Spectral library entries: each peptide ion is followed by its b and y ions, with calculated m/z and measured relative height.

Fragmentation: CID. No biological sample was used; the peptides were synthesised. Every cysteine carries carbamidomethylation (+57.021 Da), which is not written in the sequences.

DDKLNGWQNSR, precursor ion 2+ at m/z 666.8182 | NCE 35
{231.061, 1} b(2)|{262.151, 3} y(2)|{293.645, 1} b(5)++|
{322.156, 1} b(6)++|{359.156, 7} b(3)|{374.180, 1} y(6)++|
{376.194, 10} y(3)|{431.202, 1} y(7)++|{472.240, 27} b(4)|
{479.225, 1} b(8)++|{504.252, 21} y(4)|{536.246, 1} b(9)++|
{551.791, 73} y(9)++|{579.762, 1} b(10)++|{586.283, 11} b(5)|
{609.305, 79} y(10)++|{643.305, 3} b(6)|{690.332, 15} y(5)|
{747.353, 55} y(6)|{829.384, 4} b(7)|{861.396, 100} y(7)|
{957.442, 8} b(8)|{974.480, 52} y(8)|{1071.485, 2} b(9)|
{1102.575, 1} y(9)|{1158.517, 2} b(10)

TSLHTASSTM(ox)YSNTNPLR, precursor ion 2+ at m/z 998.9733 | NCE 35
{288.203, 2} y(2)|{385.256, 22} y(3)|{439.230, 18} b(4)|
{499.299, 11} y(4)|{540.278, 20} b(5)|{556.264, 2} y(9)++|
{600.346, 14} y(5)|{611.315, 21} b(6)|{650.304, 1} y(11)++|
{698.347, 12} b(7)|{714.389, 18} y(6)|{749.828, 6} b(14)++|
{779.862, 2} y(14)++|{785.379, 10} b(8)|{801.421, 36} y(7)|
{848.391, 72} y(15)++|{855.375, 1} b(16)++|{886.427, 8} b(9)|
{904.933, 31} y(16)++|{911.917, 1} b(17)++|{964.485, 43} y(8)|
{1033.462, 12} b(10)|{1111.520, 25} y(9)|{1196.525, 21} b(11)|
{1212.568, 35} y(10)|{1283.557, 9} b(12)|{1299.600, 48} y(11)|
{1386.632, 100} y(12)|{1397.600, 14} b(13)|{1457.669, 84} y(13)|
{1498.648, 10} b(14)|{1558.717, 57} y(14)|{1612.691, 34} b(15)|
{1822.828, 10} b(17)

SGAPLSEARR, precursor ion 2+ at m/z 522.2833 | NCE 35
{175.119, 18} y(1)|{216.098, 4} b(3)|{309.670, 4} y(5)++|
{313.151, 4} b(4)|{331.220, 1} y(2)|{366.212, 2} y(6)++|
{402.257, 23} y(3)|{414.738, 100} y(7)++|{426.235, 5} b(5)|
{435.227, 1} b(9)++|{450.257, 20} y(8)++|{478.767, 5} y(9)++|
{513.267, 38} b(6)|{531.300, 3} y(4)|{618.332, 10} y(5)|
{642.309, 5} b(7)|{713.346, 1} b(8)|{731.416, 4} y(6)|
{828.469, 6} y(7)|{869.448, 31} b(9)|{899.506, 1} y(8)|
{956.527, 1} y(9)

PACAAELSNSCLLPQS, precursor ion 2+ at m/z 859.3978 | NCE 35
{329.128, 1} b(3)|{331.161, 50} y(3)|{400.165, 1} b(4)|
{444.245, 8} y(4)|{471.202, 3} b(5)|{557.329, 2} y(5)|
{600.245, 6} b(6)|{713.329, 14} b(7)|{717.360, 3} y(6)|
{800.361, 6} b(8)|{804.392, 4} y(7)|{914.404, 4} b(9)|
{918.435, 4} y(8)|{1001.436, 4} b(10)|{1005.467, 12} y(9)|
{1118.551, 6} y(10)|{1161.466, 3} b(11)|{1247.594, 2} y(11)|
{1274.550, 11} b(12)|{1318.631, 1} y(12)|{1387.634, 100} b(13)|
{1389.668, 3} y(13)|{1484.687, 1} b(14)|{1620.736, 1} y(15)